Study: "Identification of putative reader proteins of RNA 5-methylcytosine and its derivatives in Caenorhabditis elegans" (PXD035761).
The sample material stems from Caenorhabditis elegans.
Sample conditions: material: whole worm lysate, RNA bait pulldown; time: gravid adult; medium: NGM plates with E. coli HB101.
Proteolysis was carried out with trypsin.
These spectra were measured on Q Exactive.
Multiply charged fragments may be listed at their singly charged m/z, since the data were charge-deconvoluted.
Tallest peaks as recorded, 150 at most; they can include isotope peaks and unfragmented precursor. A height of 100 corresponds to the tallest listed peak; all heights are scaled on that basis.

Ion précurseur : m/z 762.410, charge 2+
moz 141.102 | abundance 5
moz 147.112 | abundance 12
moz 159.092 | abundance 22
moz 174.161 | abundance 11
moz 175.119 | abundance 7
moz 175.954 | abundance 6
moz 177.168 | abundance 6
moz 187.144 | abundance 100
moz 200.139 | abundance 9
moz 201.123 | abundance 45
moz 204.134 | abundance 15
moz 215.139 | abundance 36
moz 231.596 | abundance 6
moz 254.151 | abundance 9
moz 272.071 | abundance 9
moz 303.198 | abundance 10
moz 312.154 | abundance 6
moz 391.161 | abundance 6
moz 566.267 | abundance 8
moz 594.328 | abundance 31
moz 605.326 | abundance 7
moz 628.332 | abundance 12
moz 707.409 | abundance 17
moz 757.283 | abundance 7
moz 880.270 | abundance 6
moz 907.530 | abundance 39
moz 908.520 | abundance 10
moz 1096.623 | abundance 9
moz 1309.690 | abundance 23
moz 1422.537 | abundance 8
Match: TIEC(cam)ISLIGYAVGK (99%)
Calculated monoisotopic mass: 1522.8065 Da
Share of listed intensity explained: 66%
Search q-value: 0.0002
Species: Caenorhabditis elegans
Observed mass: 1522.805 Da
Residues the ladder does not order: T1-I2, E3-I5, S6-L7, G9-A11
What each peak is: 187.144 (a2); 201.123 (int(IS)); 907.530 (y9); 215.139 (b2); 594.328 (y6); 1309.690 (y12); 707.409 (y7); 204.134 (y2); 147.112 (y1); 303.198 (y3)